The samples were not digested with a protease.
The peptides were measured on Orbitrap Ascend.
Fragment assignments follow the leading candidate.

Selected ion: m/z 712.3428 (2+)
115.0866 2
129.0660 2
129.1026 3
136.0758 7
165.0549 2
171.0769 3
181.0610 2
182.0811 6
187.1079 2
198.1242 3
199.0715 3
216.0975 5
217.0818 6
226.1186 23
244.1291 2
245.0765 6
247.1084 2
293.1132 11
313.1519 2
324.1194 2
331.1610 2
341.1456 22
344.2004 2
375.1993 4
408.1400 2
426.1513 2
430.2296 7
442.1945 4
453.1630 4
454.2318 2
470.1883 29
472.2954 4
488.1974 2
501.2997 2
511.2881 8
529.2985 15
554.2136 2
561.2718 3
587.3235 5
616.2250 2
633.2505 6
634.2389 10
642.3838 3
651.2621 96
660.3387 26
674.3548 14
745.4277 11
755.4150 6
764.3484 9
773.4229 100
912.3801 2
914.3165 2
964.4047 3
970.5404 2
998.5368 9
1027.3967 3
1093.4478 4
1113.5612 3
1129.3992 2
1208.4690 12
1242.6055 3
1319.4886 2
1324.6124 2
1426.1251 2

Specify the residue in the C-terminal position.
It is tyrosine (Y).

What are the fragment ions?
y1+ +Y: 182.0811
y3+ +DE: 426.1513
y4+ +Q: 554.2136
y5+ +P: 651.2621
y6+ +I: 764.3484
y11+: 1324.6124
b2+ +VS: 187.1079
b4+ +DK: 430.2296
b5+ +V: 529.2985
b6+ +M: 660.3387
b7+ +I: 773.4229
b9+ +PQ: 998.5368
b10+ +D: 1113.5612
b11+ +E: 1242.6055
y2-H2O+: 293.1132
y3-H2O+: 408.1400
y5-H2O+: 633.2505
y5-NH3+: 634.2389
b5-H2O+: 511.2881
b7-H2O+: 755.4150
a5+: 501.2997
a7+: 745.4277
a9+: 970.5404
internal-PQ-CO: 198.1242
internal-DE-CO: 217.0818
internal-PQ: 226.1186
internal-DK: 244.1291
internal-DE: 245.0765
internal-SDK-H2O: 313.1519
internal-SDK: 331.1610
internal-PQD: 341.1456
internal-VMI: 344.2004
internal-IPQD: 454.2318
internal-PQDE: 470.1883
internal-KVMI: 472.2954
immonium Y: 136.0758

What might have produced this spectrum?
VSDKVMIPQDEY [firm, 99%]

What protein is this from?
Splicing factor 1 (SF1, Q15637), residues 136 to 147.